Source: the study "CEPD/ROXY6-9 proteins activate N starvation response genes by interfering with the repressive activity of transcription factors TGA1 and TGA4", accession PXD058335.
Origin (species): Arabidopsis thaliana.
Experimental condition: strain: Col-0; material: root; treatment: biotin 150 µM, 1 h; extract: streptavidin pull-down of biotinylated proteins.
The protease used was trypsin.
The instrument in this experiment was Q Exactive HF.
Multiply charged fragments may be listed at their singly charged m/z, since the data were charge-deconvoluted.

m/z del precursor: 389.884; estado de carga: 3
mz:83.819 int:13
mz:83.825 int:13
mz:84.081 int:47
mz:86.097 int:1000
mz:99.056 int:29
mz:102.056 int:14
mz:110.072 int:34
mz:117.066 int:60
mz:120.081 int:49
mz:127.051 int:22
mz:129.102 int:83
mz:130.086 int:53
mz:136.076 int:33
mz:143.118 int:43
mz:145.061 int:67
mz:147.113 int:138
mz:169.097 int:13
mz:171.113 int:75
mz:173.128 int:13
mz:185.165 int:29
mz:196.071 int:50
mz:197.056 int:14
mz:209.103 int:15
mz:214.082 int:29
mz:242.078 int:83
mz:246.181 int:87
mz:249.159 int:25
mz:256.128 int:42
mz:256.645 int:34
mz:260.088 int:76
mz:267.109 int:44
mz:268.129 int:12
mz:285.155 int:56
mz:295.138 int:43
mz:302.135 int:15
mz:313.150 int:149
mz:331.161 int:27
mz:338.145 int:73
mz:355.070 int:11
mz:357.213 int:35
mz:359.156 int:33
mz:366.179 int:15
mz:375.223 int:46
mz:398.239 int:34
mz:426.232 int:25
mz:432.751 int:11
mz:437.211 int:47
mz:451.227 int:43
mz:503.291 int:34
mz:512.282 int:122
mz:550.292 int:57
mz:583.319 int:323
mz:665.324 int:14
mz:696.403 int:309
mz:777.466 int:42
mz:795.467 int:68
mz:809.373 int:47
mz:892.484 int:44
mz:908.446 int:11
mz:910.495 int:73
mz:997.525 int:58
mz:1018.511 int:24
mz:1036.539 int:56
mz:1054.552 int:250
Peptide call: IGSS(+27.99)VIAHEVK
Est. probability: 45%
Alternative assignments: IGS(+27.99)SVIAHEVK, 45%
Precursor neutral mass: 1166.630 Da
Assigned peaks (first sequence): 147.113 -> y1 +K | 246.181 -> y2 +V | 375.223 -> y3 +E | 512.282 -> y4 +H | 256.645 -> y4++ | 583.319 -> y5 +A | 696.403 -> y6 +I | 795.467 -> y7 +V | 398.239 -> y7++ | 910.495 -> y8 +S(+27.99) | 997.525 -> y9 +S | 1054.552 -> y10 +G | 171.113 -> b2 +IG | 129.102 -> y1-H2O | 130.086 -> y1-NH3 | 357.213 -> y3-H2O | 777.466 -> y7-H2O | 892.484 -> y8-H2O | 1036.539 -> y10-H2O | 143.118 -> a2 | 117.066 -> internal GS-CO | 127.051 -> internal GS-H2O | 145.061 -> internal GS | 209.103 -> internal AH | 242.078 -> internal GSS(+27.99)-H2O | 260.088 -> internal GSS(+27.99) | 267.109 -> internal HE | 302.135 -> internal SS(+27.99)V | 338.145 -> internal AHE | 359.156 -> internal GSS(+27.99)V | 366.179 -> internal HEV | 437.211 -> internal AHEV | 451.227 -> internal IAHE | 84.081 -> immonium K-NH3 | 86.097 -> immonium L/I | 102.056 -> immonium E | 110.072 -> immonium H